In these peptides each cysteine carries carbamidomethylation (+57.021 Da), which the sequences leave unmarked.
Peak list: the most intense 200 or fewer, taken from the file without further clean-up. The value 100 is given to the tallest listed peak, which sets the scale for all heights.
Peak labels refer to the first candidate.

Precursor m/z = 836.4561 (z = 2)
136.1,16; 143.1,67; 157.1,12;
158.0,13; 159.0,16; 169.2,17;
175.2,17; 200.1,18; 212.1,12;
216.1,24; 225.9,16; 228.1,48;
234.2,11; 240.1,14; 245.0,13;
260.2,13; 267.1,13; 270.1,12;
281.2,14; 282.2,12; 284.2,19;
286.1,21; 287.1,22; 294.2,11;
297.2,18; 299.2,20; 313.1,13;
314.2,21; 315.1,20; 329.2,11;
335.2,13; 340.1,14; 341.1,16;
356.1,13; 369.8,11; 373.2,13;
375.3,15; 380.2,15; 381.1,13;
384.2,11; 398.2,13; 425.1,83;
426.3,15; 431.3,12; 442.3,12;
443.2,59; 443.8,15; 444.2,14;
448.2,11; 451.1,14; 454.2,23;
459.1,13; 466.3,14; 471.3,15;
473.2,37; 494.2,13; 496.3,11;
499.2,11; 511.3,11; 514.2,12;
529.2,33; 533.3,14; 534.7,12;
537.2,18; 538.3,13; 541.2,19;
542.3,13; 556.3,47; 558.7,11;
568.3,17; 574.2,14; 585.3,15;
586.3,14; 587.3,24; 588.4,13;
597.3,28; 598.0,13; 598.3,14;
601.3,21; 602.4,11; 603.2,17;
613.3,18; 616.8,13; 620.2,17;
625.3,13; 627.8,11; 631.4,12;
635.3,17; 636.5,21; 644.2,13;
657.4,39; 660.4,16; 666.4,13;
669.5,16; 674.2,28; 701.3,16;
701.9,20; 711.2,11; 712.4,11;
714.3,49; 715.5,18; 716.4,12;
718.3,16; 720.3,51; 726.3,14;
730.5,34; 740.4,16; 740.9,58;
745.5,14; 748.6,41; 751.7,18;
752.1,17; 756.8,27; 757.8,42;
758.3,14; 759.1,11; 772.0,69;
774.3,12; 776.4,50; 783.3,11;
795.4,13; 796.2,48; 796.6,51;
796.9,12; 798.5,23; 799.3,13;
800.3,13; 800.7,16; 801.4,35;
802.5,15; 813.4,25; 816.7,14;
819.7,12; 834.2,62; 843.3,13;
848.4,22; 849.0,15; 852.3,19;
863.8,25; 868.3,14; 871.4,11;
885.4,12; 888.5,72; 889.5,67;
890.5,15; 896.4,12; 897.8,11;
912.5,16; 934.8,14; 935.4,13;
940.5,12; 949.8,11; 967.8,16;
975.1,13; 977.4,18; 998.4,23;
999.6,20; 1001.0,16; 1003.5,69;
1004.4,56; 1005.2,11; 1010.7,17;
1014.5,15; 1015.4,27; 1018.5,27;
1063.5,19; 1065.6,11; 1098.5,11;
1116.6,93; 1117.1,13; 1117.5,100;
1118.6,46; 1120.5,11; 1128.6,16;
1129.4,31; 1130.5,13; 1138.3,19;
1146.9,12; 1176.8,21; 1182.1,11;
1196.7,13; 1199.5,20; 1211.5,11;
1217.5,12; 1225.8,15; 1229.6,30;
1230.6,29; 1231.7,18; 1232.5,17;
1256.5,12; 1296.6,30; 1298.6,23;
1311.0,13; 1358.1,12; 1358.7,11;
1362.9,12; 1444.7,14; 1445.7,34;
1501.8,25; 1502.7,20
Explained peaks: 260.2 [y2+ +IK], 473.2 [y4+ +VN], 601.3 [y5+ +Q], 1116.6 [y10+], 1229.6 [y11+ +I], 1444.7 [y13+ +NT], 228.1 [b2+ +QV], 443.2 [b4+ +NT], 556.3 [b5+ +I], 1199.5 [b11+], 1298.6 [b12+ +V], 425.1 [b4-H2O+], 200.1 [a2+], 314.2 [a3+], 426.3 [b4-H2O+ M+1]
Match: QVNTINSLNSQVNIK
Confidence: 98%
Mods: none; Theoretical neutral mass: 1670.8951 Da; Explained intensity: 13%; Backbone bonds with an ion: 7 of 14

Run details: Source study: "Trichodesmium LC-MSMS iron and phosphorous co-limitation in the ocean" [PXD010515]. Species sampled: Trichodesmium erythraeum IMS101. Digestion enzyme: trypsin. These spectra were measured on Orbitrap Fusion. The fragment scans are low resolution (about ±0.5 m/z).